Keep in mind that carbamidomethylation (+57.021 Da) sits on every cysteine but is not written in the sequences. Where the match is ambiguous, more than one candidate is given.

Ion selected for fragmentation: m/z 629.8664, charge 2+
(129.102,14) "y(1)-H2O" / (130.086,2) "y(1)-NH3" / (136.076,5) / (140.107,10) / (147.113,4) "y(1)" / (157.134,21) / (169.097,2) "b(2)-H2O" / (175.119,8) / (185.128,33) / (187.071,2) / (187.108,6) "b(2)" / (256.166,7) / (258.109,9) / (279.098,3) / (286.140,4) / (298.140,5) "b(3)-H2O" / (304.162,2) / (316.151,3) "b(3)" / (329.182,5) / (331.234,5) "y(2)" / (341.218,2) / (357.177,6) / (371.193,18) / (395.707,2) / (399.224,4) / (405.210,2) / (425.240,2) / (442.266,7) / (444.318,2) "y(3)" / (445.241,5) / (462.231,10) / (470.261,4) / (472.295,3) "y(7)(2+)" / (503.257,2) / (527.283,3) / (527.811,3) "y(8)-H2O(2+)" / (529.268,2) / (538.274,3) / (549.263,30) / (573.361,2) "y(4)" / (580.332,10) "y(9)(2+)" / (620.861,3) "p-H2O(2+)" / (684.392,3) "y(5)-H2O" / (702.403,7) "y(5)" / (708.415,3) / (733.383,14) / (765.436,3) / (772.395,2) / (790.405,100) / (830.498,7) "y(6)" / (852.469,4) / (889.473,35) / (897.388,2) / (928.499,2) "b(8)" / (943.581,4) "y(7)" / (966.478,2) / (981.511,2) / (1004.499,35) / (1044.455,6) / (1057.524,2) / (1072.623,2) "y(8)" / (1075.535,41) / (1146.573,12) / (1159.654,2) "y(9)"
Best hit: VSELKEELK[Propionyl]K - low
Neutral mass: 1257.718 Da

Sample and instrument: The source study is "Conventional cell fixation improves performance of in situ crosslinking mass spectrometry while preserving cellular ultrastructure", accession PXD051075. Organisms in this study: Escherichia coli and Homo sapiens. The sample: strain: A549; material: cells; treatment: no fixation; dose: 1 mM labeling reagent; time: 30 min labeling; medium: Ham's F-12K with 10% FBS. Enzyme: trypsin. The instrument was Orbitrap Eclipse, and the fragmentation method was HCD.